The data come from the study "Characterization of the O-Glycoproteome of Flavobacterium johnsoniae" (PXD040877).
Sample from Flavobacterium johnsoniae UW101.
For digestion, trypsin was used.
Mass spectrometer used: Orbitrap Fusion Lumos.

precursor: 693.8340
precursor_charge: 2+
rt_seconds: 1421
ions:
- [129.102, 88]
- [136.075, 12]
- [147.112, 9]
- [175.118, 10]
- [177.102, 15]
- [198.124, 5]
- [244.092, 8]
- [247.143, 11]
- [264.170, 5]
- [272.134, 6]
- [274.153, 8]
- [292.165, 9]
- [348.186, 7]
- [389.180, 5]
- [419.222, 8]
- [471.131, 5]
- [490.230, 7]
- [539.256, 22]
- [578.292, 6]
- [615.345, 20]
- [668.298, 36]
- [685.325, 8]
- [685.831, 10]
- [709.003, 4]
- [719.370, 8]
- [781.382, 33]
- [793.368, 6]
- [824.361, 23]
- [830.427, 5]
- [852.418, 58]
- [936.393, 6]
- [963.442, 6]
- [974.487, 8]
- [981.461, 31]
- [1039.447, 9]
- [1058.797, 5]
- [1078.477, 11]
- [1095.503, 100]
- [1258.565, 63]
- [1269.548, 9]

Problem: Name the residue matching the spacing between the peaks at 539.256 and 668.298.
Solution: The gap comes to 129.042. The residue that fits is glutamate (E), residue mass 129.043.

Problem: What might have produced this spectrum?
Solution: KYNEAIESYNR
Conf.: 0.99

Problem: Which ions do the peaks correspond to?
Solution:
ion	m/z
immonium Y	136.075
y1	175.118
internal NE	244.092
a2	264.170
y2-NH3	272.134
b2-H2O	274.153
b2	292.165
b3-NH3	389.180
y4	539.256
y5	668.298
precursor-NH3²⁺	685.325
precursor-NH3²⁺ 13C	685.831
b6	719.370
y6	781.382
y7	852.418
y8-H2O	963.442
y8	981.461
y9-NH3	1078.477
y9	1095.503
y10	1258.565

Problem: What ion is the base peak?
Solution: m/z 1095.503 = y9; the last 9 residues (NEAIESYNR), charge 1+.

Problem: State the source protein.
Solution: Tetratricopeptide TPR_2 repeat protein (Fjoh_2590, A5FGQ6), residues 250 to 260.

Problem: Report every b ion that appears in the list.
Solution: b2 and b6.